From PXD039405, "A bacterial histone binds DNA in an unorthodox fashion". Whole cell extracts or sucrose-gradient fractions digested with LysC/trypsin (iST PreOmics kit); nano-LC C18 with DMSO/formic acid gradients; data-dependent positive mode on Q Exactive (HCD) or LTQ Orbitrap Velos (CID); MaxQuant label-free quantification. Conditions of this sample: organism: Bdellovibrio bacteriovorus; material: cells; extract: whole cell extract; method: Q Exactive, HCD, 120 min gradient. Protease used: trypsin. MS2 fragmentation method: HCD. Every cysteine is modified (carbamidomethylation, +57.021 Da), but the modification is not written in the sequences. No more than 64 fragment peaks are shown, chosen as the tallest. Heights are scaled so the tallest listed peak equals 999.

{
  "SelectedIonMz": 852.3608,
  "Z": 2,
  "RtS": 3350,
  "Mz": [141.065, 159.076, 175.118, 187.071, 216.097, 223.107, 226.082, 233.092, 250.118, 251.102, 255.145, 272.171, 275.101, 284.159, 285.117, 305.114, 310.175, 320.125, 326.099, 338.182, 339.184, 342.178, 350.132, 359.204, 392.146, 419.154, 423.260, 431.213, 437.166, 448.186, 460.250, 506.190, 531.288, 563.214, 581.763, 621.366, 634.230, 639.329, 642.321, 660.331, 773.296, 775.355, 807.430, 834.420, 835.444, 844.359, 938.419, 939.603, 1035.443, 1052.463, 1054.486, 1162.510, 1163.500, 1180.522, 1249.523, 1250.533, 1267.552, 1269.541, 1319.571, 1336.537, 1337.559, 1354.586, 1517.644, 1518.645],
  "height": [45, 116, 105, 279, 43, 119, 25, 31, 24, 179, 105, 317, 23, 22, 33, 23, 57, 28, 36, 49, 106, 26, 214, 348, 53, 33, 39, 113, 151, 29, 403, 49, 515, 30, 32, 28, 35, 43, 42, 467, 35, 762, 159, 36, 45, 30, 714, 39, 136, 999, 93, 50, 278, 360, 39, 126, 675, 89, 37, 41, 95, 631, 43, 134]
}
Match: GEYSSQNYDEATSPR
Assignment confidence: 99%
Alternatives: nothing close
Calculated mass: 1702.7071 Da
Error: -0.0 ppm
Matched intensity: 84%
Bond coverage: 13 of 14
Species: Bdellovibrio bacteriovorus
Observed mass: 1702.707 Da
Order taken from the database: G1-E2
Marked peaks:
- 159.076: a2
- 175.118: y1
- 187.071: b2
- 216.097: int(SQ)
- 223.107: int(YS-CO)
- 233.092: int(YS-H2O)
- 251.102: int(YS)
- 255.145: y2-NH3
- 272.171: y2
- 342.178: y3-NH3
- 350.132: b3
- 359.204: y3
- 419.154: b4-H2O
- 437.166: b4
- 460.250: y4
- 506.190: b5-H2O
- 531.288: y5
- 581.763: y10-H2O++
- 642.321: y6-H2O
- 660.331: y6
- 775.355: y7
- 938.419: y8
- 1035.443: y9-NH3
- 1052.463: y9
- 1162.510: y10-H2O
- 1163.500: y10-NH3
- 1180.522: y10
- 1250.533: y11-NH3
- 1267.552: y11
- 1337.559: y12-NH3
- 1354.586: y12
- 1517.644: y13